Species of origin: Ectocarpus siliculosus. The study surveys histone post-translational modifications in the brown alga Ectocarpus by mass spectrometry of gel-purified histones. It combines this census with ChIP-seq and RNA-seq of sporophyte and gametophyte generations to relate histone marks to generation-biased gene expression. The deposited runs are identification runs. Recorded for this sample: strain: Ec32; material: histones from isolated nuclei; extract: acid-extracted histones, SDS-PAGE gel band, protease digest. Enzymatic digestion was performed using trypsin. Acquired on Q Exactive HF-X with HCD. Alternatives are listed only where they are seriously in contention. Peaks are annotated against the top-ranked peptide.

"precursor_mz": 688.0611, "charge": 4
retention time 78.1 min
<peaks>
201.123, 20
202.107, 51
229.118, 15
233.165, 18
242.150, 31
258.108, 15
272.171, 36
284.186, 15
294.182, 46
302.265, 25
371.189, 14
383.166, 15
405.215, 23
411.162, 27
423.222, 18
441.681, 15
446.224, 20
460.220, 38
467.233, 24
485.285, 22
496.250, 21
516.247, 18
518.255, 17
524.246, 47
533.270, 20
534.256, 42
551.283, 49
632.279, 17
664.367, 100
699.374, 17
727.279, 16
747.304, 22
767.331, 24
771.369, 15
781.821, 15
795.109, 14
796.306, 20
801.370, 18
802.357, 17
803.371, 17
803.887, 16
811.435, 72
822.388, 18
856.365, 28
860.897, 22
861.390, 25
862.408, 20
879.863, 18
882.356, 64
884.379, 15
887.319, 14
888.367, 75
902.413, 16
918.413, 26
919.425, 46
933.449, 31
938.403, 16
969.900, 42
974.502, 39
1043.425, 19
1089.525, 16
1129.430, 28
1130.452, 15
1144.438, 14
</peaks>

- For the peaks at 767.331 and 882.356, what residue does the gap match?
  The gap comes to 115.025. The residue that fits is aspartate (D), residue mass 115.027.

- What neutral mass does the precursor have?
  By the relation M = (m/z − 1.00728) × 4, M is 2748.215 Da.

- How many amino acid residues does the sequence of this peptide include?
  The peptide is 23 residues long.

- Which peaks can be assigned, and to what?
  242.150 internal LQ | 258.108 internal QE | 294.182 y2+ | 383.166 a4+ | 405.215 y3-H2O+ | 411.162 b4+ | 423.222 y3+ | 441.681 b9++ | 496.250 a5+ | 524.246 b5+ | 533.270 y4-H2O+ | 534.256 y4-NH3+ | 551.283 y4+ | 664.367 y5+ | 767.331 b8+ | 811.435 y6+ | 860.897 y13++ | 879.863 b16-NH3++ | 882.356 b9+ | 888.367 b16++ | 969.900 b17++ | 974.502 y7+ | 1043.425 b18++ | 1089.525 y8+

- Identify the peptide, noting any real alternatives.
  #1 GDTHLGGEDFDNRM[Oxidation]VDYFLQEFK 0.99

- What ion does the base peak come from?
  m/z 664.367 is y5+: the last 5 residues (LQEFK), charge 1+.

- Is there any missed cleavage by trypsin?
  The number of missed sites is 1: after R13.

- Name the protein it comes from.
  Molecular chaperones HSP70/HSC70, HSP70 superfamily (HSP, D8LI58), residues 274 to 296.